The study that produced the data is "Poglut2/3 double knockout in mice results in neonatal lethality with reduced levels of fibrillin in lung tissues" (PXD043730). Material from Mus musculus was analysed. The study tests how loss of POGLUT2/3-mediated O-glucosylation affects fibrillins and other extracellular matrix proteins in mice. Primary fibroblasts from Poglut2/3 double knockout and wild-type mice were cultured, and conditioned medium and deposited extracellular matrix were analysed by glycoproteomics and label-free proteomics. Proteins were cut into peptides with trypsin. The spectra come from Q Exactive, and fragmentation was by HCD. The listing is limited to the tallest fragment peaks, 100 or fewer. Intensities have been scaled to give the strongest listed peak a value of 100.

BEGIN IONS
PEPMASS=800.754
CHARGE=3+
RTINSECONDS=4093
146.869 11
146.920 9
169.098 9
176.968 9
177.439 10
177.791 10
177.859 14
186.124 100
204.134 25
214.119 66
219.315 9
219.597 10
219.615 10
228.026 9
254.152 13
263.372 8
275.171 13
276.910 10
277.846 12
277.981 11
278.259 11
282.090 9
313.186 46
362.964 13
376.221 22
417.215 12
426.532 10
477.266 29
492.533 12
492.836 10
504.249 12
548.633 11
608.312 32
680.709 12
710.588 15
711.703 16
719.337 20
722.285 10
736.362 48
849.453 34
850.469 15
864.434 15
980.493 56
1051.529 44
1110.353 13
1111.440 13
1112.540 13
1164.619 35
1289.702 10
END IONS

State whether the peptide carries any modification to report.
Negative.

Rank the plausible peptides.
NVVFSPYGVSSVLAMLQMTTAGK
Posterior probability: 99%

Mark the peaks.
y2 204.134, y3 275.171, y4 376.221, y5 477.266, y6 608.312, y7 736.362, y8 849.453, y9 980.493, y10 1051.529, y11 1164.619, b2 214.119, b3 313.186, b8 864.434, y7-NH3 719.337, a2 186.124, int PYGV 417.215, int PYGVS 504.249

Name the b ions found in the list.
b2, b3 and b8.